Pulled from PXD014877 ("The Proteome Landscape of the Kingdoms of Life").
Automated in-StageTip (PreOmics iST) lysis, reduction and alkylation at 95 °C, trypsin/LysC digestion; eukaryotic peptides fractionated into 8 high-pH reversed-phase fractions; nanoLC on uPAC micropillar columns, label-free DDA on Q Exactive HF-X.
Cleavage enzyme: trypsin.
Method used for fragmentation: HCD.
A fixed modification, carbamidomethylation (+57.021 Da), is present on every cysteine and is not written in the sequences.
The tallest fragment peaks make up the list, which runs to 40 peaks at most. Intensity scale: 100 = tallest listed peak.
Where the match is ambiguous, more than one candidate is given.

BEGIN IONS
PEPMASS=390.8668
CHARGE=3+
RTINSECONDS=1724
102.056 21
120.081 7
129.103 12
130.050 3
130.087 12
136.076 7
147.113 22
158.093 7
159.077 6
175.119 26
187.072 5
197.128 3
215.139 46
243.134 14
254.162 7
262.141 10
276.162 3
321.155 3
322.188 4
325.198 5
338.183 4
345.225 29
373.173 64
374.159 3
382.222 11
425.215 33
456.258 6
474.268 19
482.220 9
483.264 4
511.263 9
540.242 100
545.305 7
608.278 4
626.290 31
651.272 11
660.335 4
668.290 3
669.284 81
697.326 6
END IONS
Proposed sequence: RPAGEDAEGLR [0.99]
PTMs: none; Formula: C47H79N17O18; Precursor mass error: -0.3 ppm; Share of listed intensity explained: 30%; Bond coverage: 8 of 10
Fragment assignments:
| m/z | ion |
|---|---|
| 102.056 | immonium E |
| 158.093 | y1-NH3 |
| 175.119 | y1 |
| 254.162 | b2 |
| 325.198 | b3 |
| 345.225 | y3 |
| 382.222 | b4 |
| 456.258 | y4-H2O |
| 474.268 | y4 |
| 483.264 | a5 |
| 511.263 | b5 |
| 545.305 | y5 |
| 608.278 | b6-H2O |
| 626.290 | b6 |
| 660.335 | y6 |
| 697.326 | b7 |